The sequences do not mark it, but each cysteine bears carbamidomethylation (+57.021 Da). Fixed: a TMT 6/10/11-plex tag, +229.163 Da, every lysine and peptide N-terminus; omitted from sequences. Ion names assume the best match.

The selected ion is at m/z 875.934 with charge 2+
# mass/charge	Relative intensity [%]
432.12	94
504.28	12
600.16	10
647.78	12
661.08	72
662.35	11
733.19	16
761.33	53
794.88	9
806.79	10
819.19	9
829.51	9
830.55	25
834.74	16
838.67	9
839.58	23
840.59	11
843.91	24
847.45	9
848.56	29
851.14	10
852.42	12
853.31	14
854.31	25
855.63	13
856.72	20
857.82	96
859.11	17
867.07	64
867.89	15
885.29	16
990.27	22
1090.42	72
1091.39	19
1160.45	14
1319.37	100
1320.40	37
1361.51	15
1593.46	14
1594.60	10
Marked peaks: none
Matches: unknown
Observed mass: 1749.853 Da

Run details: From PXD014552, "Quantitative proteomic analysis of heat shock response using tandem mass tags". Species of origin: Saccharomyces cerevisiae. Sample conditions: run type: fraction series; method: TMT 2-plex, multinotch SPS-MS3, Orbitrap Fusion; fraction: fraction 11. The fragment scans are low resolution (about ±0.5 m/z).